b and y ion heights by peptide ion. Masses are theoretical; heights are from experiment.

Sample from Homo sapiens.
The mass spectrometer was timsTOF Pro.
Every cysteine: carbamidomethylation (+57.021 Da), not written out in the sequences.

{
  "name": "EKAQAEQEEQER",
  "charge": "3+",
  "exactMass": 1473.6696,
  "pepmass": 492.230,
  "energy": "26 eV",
  "mass_to_charge": [690.31, 657.32, 561.26, 818.36, 947.41],
  "int": [100, 76, 58, 24, 22],
  "ann": ["y5", "b6", "y4", "y6", "y7"]
}

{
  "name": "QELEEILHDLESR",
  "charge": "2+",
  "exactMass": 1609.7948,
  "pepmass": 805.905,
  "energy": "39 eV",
  "mass_to_charge": [756.36, 262.15, 869.45, 1240.62, 742.36, 391.19, 619.30, 371.19, 992.50, 1353.70, 258.11, 504.28, 982.53, 500.24, 629.28, 1111.57, 1107.53],
  "int": [100, 81, 55, 50, 48, 43, 42, 39, 38, 31, 29, 28, 28, 27, 19, 13, 11],
  "ann": ["y6", "y2", "y7", "y10", "b6", "y3", "y5", "b3", "b8", "y11", "b2", "y4", "y8", "b4", "b5", "y9", "b9"]
}

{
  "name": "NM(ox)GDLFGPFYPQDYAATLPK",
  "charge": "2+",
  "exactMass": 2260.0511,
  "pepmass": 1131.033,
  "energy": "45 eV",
  "mass_to_charge": [547.22, 458.30, 434.13, 244.17, 262.09, 694.29, 529.33, 1158.49, 357.25, 878.46, 1510.76, 995.43, 319.11, 763.43, 1266.64, 751.31, 1006.52, 1103.57, 600.37, 1567.78],
  "int": [100, 73, 70, 68, 66, 59, 58, 57, 49, 48, 46, 40, 38, 34, 33, 32, 30, 25, 22, 19],
  "ann": ["b5", "y4", "b4", "y2", "b2", "b6", "y5", "b10", "y3", "y8", "y13", "b9", "b3", "y7", "y11", "b7", "y9", "y10", "y6", "y14"]
}

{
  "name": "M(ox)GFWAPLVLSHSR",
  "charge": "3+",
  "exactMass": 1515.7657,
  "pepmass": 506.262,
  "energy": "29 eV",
  "mass_to_charge": [486.24, 599.33, 698.39, 454.77, 352.13, 399.21, 406.24, 349.70, 490.29, 908.53, 811.48, 609.25, 538.21, 979.57, 819.39, 706.30, 262.15],
  "int": [100, 83, 73, 66, 63, 62, 58, 53, 52, 45, 27, 23, 21, 19, 17, 14, 10],
  "ann": ["y4", "y5", "y6", "y8(2+)", "b3", "y3", "y7(2+)", "y6(2+)", "y9(2+)", "y8", "y7", "b5", "b4", "y9", "b7", "b6", "y2"]
}

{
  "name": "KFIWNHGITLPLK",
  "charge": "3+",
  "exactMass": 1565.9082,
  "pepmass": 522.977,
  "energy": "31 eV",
  "mass_to_charge": [549.30, 276.17, 442.23, 357.25, 646.38, 589.84, 741.49, 605.84, 719.91, 1178.67, 498.77, 689.38, 992.59, 571.38, 260.20, 389.25, 826.44, 470.33, 575.33, 684.47],
  "int": [100, 84, 82, 79, 75, 73, 72, 69, 63, 59, 58, 56, 54, 52, 51, 49, 48, 47, 38, 28],
  "ann": ["b9(2+)", "b2", "b7(2+)", "y3", "y11(2+)", "y10(2+)", "y7", "b10(2+)", "y12(2+)", "y10", "b8(2+)", "b5", "y9", "y5", "y2", "b3", "b6", "y4", "b4", "y6"]
}

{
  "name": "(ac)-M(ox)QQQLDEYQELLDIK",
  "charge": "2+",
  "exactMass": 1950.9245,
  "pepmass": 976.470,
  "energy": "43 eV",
  "mass_to_charge": [446.17, 375.22, 687.31, 858.49, 260.20, 318.11, 488.31, 574.23, 601.39, 730.43, 802.34, 1265.63, 1150.60, 1634.83, 1378.71, 1506.77, 1021.56, 1464.63],
  "int": [100, 60, 49, 45, 43, 40, 40, 40, 37, 37, 33, 33, 33, 18, 17, 10, 9, 8],
  "ann": ["b3", "y3", "b5", "y7", "y2", "b2", "y4", "b4", "y5", "y6", "b6", "y10", "y9", "y13", "y11", "y12", "y8", "b11"]
}

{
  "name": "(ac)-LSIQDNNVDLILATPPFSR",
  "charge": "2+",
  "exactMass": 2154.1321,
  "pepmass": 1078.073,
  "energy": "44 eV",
  "mass_to_charge": [603.32, 827.39, 704.37, 888.49, 1229.69, 1380.74, 775.41, 926.46, 1001.58, 1154.57, 1451.77, 262.15, 1114.66, 484.28, 409.22, 1041.48, 713.35, 1267.65, 599.30, 506.27, 1552.82],
  "int": [100, 38, 28, 26, 24, 23, 21, 20, 20, 18, 18, 17, 15, 15, 14, 11, 11, 10, 9, 9, 8],
  "ann": ["y5", "b7", "y6", "y8", "y11", "b12", "y7", "b8", "y9", "b10", "b13", "y2", "y10", "b4", "y3", "b9", "b6", "b11", "b5", "y4", "b14"]
}

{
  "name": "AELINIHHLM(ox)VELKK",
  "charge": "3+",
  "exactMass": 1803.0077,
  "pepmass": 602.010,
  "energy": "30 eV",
  "mass_to_charge": [802.47, 689.39, 201.09, 575.82, 314.17, 765.41, 866.99, 1013.58, 541.30, 708.87, 427.26, 616.40, 763.44, 388.29, 876.52, 507.29, 632.37, 1150.64, 791.44, 521.30, 517.33, 745.93, 644.35],
  "int": [100, 82, 67, 67, 56, 50, 50, 47, 47, 43, 41, 40, 39, 35, 33, 31, 28, 26, 22, 19, 19, 17, 13],
  "ann": ["y13(2+)", "y11(2+)", "b2", "y9(2+)", "b3", "b13(2+)", "y14(2+)", "y8", "b5", "b12(2+)", "b4", "y5", "y6", "y3", "y7", "y8(2+)", "y10(2+)", "y9", "b7", "b9(2+)", "y4", "y12(2+)", "b11(2+)"]
}

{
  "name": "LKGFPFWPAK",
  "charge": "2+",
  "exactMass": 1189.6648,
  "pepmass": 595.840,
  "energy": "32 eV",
  "mass_to_charge": [892.47, 949.49, 446.28, 501.28, 745.40, 648.35, 315.20],
  "int": [100, 78, 75, 71, 54, 47, 29],
  "ann": ["y7", "y8", "b4", "y4", "y6", "y5", "y3"]
}

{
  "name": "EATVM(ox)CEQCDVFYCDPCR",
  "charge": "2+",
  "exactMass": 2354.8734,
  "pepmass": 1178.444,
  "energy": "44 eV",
  "mass_to_charge": [548.24, 432.20, 707.26, 1017.39, 837.31, 547.23, 1240.43, 870.32, 965.37, 1486.56, 1519.58, 1231.49, 1125.40, 1116.46, 1391.52, 401.20, 708.27, 1339.50],
  "int": [100, 96, 53, 53, 43, 35, 34, 30, 28, 28, 28, 16, 15, 15, 8, 8, 7, 7],
  "ann": ["b5", "y3", "y5", "y7", "b7", "y4", "b10", "y6", "b8", "b12", "y11", "y9", "b9", "y8", "y10", "b4", "b6", "b11"]
}

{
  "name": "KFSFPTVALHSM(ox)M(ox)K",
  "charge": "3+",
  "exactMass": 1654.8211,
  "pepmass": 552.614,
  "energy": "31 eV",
  "mass_to_charge": [441.18, 525.26, 333.14, 528.22, 573.79, 510.27, 708.37, 564.81, 807.44, 647.32, 764.37, 425.20, 849.40, 665.27, 878.48, 991.56, 778.36, 1146.56, 276.17, 404.22, 608.33],
  "int": [100, 82, 81, 73, 69, 68, 65, 64, 52, 49, 48, 47, 44, 37, 35, 31, 29, 26, 25, 18, 16],
  "ann": ["y3", "y9(2+)", "y5(2+)", "y4", "y10(2+)", "b4", "b6", "b10(2+)", "b7", "y11(2+)", "y13(2+)", "y7(2+)", "y7", "y5", "b8", "b9", "y6", "y10", "b2", "b7(2+)", "b11(2+)"]
}

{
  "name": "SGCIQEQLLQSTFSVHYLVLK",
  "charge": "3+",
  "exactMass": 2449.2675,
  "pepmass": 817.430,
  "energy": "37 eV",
  "mass_to_charge": [305.09, 711.39, 546.23, 418.18, 635.41, 479.79, 824.48, 953.03, 359.27, 647.36, 803.34, 916.42, 436.27, 958.57, 472.35, 260.20, 675.28, 603.85, 386.74, 1017.06, 772.47, 1105.64, 871.54, 1244.59, 767.94, 888.51, 1073.60, 1153.61, 1206.69, 1293.72, 1534.86, 1046.51, 1421.78, 1029.50],
  "int": [100, 90, 86, 71, 68, 62, 51, 51, 48, 46, 43, 42, 39, 37, 36, 35, 35, 34, 33, 32, 30, 30, 28, 27, 26, 26, 25, 23, 22, 17, 14, 13, 12, 5],
  "ann": ["b3", "y12(2+)", "b5", "b4", "y5", "y8(2+)", "y14(2+)", "y16(2+)", "y3", "y11(2+)", "b7", "b8", "y7(2+)", "y8", "y4", "y2", "b6", "y10(2+)", "y6(2+)", "y17(2+)", "y6", "y9", "y7", "b11", "y13(2+)", "y15(2+)", "y18(2+)", "y19(2+)", "y10", "y11", "y13", "b18(2+)", "y12", "b9"]
}

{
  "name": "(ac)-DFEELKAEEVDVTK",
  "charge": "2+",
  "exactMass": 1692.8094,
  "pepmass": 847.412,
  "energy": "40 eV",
  "mass_to_charge": [434.16, 890.45, 563.20, 462.26, 248.16, 305.11, 819.41, 561.32, 676.28, 875.41, 1260.67, 1131.63, 1389.71, 1347.60, 347.23, 1018.54, 1004.46, 1232.57, 1133.50, 690.37, 804.38, 1446.66],
  "int": [100, 84, 80, 72, 71, 70, 60, 59, 53, 48, 36, 33, 29, 29, 27, 21, 20, 19, 17, 9, 8, 8],
  "ann": ["b3", "y8", "b4", "y4", "y2", "b2", "y7", "y5", "b5", "b7", "y11", "y10", "y12", "b11", "y3", "y9", "b8", "b10", "b9", "y6", "b6", "b12"]
}